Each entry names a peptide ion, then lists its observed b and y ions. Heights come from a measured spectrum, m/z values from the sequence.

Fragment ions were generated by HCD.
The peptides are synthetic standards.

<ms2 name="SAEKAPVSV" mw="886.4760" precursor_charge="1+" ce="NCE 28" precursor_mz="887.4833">
<MZ>487.251 416.214 401.239 683.372 472.277 770.404 288.119 600.372 584.304 729.414 159.076 205.118</MZ>
<abundance>1.000 0.230 0.210 0.170 0.160 0.090 0.080 0.070 0.040 0.040 0.030 0.010</abundance>
<label>"b5+" "b4+" "y4+" "b7+" "y5+" "b8+" "b3+" "y6+" "b6+" "y7+" "b2+" "y2+"</label>
</ms2>

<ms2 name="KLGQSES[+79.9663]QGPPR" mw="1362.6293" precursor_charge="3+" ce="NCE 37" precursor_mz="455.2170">
<MZ>426.246 369.224 175.119 272.172 185.116 514.298 554.305 643.341 213.627 242.186 299.208</MZ>
<abundance>1.000 0.505 0.431 0.410 0.116 0.074 0.042 0.042 0.032 0.032 0.032</abundance>
<label>"y4+" "y3+" "y1+" "y2+" "y3++" "b5+" "y5+" "b6+" "y4++" "b2+" "b3+"</label>
</ms2>

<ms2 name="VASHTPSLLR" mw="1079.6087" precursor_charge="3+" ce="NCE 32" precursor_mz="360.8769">
<MZ>585.372 686.420 175.119 488.319 288.203 401.287 412.243 171.113 293.190 455.759 491.277 823.478 395.204 198.106</MZ>
<abundance>1.000 0.340 0.200 0.150 0.060 0.060 0.060 0.050 0.050 0.030 0.030 0.030 0.020 0.010</abundance>
<label>"y5+" "y6+" "y1+" "y4+" "y2+" "y3+" "y7++" "b2+" "y5++" "y8++" "y9++" "y7+" "b4+" "b4++"</label>
</ms2>

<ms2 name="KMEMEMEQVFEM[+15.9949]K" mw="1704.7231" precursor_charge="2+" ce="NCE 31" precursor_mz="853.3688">
<MZ>570.259 294.148 1136.479 1057.469 1037.410 1283.547 1412.589 423.191 389.185 649.268 797.386 520.226 1446.595 147.113 1186.512 1317.552 1577.635 909.352 926.429 260.143 669.328</MZ>
<abundance>1.000 0.966 0.862 0.586 0.552 0.483 0.448 0.414 0.379 0.379 0.379 0.345 0.345 0.310 0.310 0.310 0.310 0.276 0.276 0.241 0.241</abundance>
<label>"y4+" "y2+" "b9+" "y8+" "b8+" "b10+" "b11+" "y3+" "b3+" "b5+" "y6+" "b4+" "y11+" "y1+" "y9+" "y10+" "y12+" "b7+" "y7+" "b2+" "y5+"</label>
</ms2>

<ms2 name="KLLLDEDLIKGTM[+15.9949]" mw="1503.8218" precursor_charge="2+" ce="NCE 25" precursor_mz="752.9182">
<MZ>452.217 1053.619 1037.482 670.395 1150.566 1263.650 324.122 468.354 166.053 583.381 355.270 940.535 1181.714 712.424 922.455 242.186 827.451 678.385 793.412 267.101 1376.734 565.301 619.871 1238.735 1339.783 688.871</MZ>
<abundance>1.000 1.000 0.670 0.610 0.560 0.480 0.460 0.450 0.440 0.410 0.400 0.350 0.350 0.330 0.330 0.310 0.310 0.300 0.240 0.230 0.210 0.190 0.100 0.100 0.060 0.050</abundance>
<label>"y4+" "b9+" "y9+" "b12++" "y10+" "y11+" "y3+" "b4+" "y1+" "b5+" "b3+" "b8+" "b10+" "b6+" "y8+" "b2+" "b7+" "y6+" "y7+" "y2+" "y12+" "y5+" "b11++" "b11+" "b12+" "y12++"</label>
</ms2>

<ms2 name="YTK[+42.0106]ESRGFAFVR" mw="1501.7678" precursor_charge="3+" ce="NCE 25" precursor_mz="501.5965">
<MZ>619.836 670.359 534.783 265.118 470.262 492.293 175.119 421.256 426.746 435.224 696.383</MZ>
<abundance>1.000 0.780 0.270 0.130 0.120 0.050 0.020 0.020 0.020 0.020 0.020</abundance>
<label>"y10++" "y11++" "y9++" "b2+" "y8++" "y4+" "y1+" "y3+" "y7++" "b3+" "y6+"</label>
</ms2>

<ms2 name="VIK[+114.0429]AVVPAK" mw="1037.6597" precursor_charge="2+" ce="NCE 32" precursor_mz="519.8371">
<MZ>315.203 826.515 584.377 413.761 414.271 470.303 147.113 724.472 625.403 455.298 513.340 213.160 218.150 526.335 939.599</MZ>
<abundance>1.000 0.520 0.350 0.260 0.260 0.220 0.180 0.150 0.130 0.120 0.120 0.110 0.080 0.050 0.030</abundance>
<label>"y3+" "y7+" "y6+" "y7++" "y4+" "y8++" "y1+" "b6+" "b5+" "b3+" "y5+" "b2+" "y2+" "b4+" "y8+"</label>
</ms2>

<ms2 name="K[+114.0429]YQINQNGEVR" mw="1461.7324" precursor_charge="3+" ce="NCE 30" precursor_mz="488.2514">
<MZ>534.267 460.251 574.294 274.187 175.119 406.208 647.351 702.353 136.074 816.396 761.394 403.230 445.230 267.637 381.201 889.453 502.251 929.480</MZ>
<abundance>1.000 0.920 0.810 0.600 0.440 0.360 0.360 0.350 0.230 0.190 0.140 0.110 0.080 0.050 0.050 0.050 0.030 0.030</abundance>
<label>"b3+" "y4+" "y5+" "y2+" "y1+" "b2+" "b4+" "y6+" "imm Y" "y7+" "b5+" "y3+" "b6++" "b3++" "b5++" "b6+" "b7++" "y8+"</label>
</ms2>

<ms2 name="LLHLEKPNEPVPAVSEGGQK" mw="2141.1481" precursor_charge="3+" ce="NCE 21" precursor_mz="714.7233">
<MZ>635.861 872.447 436.727 1270.715 537.801 889.968 364.234 586.327 534.788 958.497 1068.568 833.426 1074.594 605.289 704.357 769.440 477.318 719.906 775.394 227.175 389.214 684.388 704.857 734.456 768.904 971.516</MZ>
<abundance>1.000 0.670 0.600 0.160 0.120 0.120 0.090 0.080 0.060 0.060 0.060 0.050 0.050 0.040 0.040 0.040 0.030 0.030 0.030 0.020 0.020 0.020 0.020 0.020 0.020 0.020</abundance>
<label>"b11++" "y9+" "y9++" "b11+" "b9++" "y17++" "b3+" "b10++" "y11++" "y18++" "y11+" "y16++" "b9+" "y6+" "y7+" "b14++" "b4+" "b13++" "y8+" "b2+" "y4+" "b12++" "y14++" "b6+" "y15++" "y10+"</label>
</ms2>

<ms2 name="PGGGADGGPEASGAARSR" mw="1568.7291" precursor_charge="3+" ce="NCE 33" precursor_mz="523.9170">
<MZ>736.845 558.281 708.335 615.795 679.824 155.081 651.313 212.103 388.212 455.188 501.260 529.771 269.124 340.162 175.119 704.380 775.417</MZ>
<abundance>1.000 0.540 0.340 0.180 0.090 0.080 0.070 0.050 0.050 0.050 0.050 0.050 0.040 0.040 0.030 0.020 0.010</abundance>
<label>"y17++" "y12++" "y16++" "y13++" "y15++" "b2+" "y14++" "b3+" "y8++" "b6+" "y10++" "y11++" "b4+" "b5+" "y1+" "y7+" "y8+"</label>
</ms2>

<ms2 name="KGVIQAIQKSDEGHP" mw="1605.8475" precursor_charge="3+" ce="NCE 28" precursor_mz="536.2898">
<MZ>746.399 739.884 116.071 641.253 597.372 710.456 769.348 677.870 661.839 838.515 584.838 439.194 605.297 310.151 385.177 398.276 897.406 526.335 554.221 711.373 449.207 527.324 649.359 285.192 299.190 541.267 186.124 505.749 253.130 263.671 355.732 1010.490 1081.527 321.130 419.761 483.808 1354.733</MZ>
<abundance>1.000 0.760 0.680 0.360 0.350 0.290 0.230 0.220 0.200 0.190 0.150 0.110 0.110 0.100 0.100 0.100 0.100 0.080 0.080 0.080 0.070 0.070 0.070 0.060 0.060 0.060 0.040 0.040 0.030 0.030 0.030 0.020 0.020 0.010 0.010 0.010 0.010</abundance>
<label>"b14++" "y14++" "y1+" "y6+" "b6+" "b7+" "y7+" "b13++" "y12++" "b8+" "b11++" "y4+" "y11++" "y3+" "y7++" "b4+" "y8+" "b5+" "y5+" "y13++" "y8++" "b10++" "b12++" "b3+" "b6++" "y10++" "b2+" "y9++" "y2+" "b5++" "b7++" "y9+" "y10+" "y6++" "b8++" "b9++" "b13+"</label>
</ms2>

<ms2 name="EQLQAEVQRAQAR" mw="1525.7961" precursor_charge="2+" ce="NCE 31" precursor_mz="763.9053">
<MZ>699.384 175.119 258.108 414.744 1352.692 445.252 635.355 371.193 246.156 828.480 578.813 374.215 514.783 570.288 1281.655 1082.559 1156.618 499.251 1028.560 1153.596 479.265 798.399 957.522</MZ>
<abundance>1.000 0.430 0.400 0.270 0.250 0.190 0.150 0.140 0.110 0.110 0.100 0.080 0.080 0.080 0.080 0.070 0.040 0.030 0.030 0.030 0.020 0.020 0.020</abundance>
<label>"y12++" "y1+" "b2+" "y7++" "b12+" "y4+" "y11++" "b3+" "y2+" "y7+" "y10++" "y3+" "y9++" "b5+" "b11+" "b9+" "y10+" "b4+" "y9+" "b10+" "y8++" "b7+" "y8+"</label>
</ms2>

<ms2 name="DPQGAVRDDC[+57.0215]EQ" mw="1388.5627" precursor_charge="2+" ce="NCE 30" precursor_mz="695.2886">
<MZ>1049.432 147.076 921.373 822.305 637.775 1243.501 213.087 469.204 1177.490 992.410 341.146 1114.458 398.167 436.150</MZ>
<abundance>1.000 0.460 0.300 0.260 0.230 0.220 0.180 0.180 0.180 0.160 0.150 0.110 0.100 0.070</abundance>
<label>"y9+" "y1+" "y7+" "y6+" "y11++" "b11+" "b2+" "b5+" "y10+" "y8+" "b3+" "b10+" "b4+" "y3+"</label>
</ms2>

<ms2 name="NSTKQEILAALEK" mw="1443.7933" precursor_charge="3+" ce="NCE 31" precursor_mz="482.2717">
<MZ>644.398 531.314 688.326 460.277 801.410 276.155 389.239 147.113 757.482 431.225 559.283 344.667 322.703 886.524 401.209 585.330 202.082 266.160 665.882 280.145 379.245 914.494 1014.583 1056.568</MZ>
<abundance>1.000 0.940 0.430 0.380 0.200 0.190 0.180 0.120 0.120 0.080 0.080 0.070 0.060 0.050 0.030 0.030 0.020 0.020 0.020 0.010 0.010 0.010 0.010 0.010</abundance>
<label>"y6+" "y5+" "b6+" "y4+" "b7+" "y2+" "y3+" "y1+" "y7+" "b4+" "b5+" "b6++" "y6++" "y8+" "b7++" "b11++" "b2+" "y5++" "y12++" "b5++" "y7++" "b8+" "y9+" "b10+"</label>
</ms2>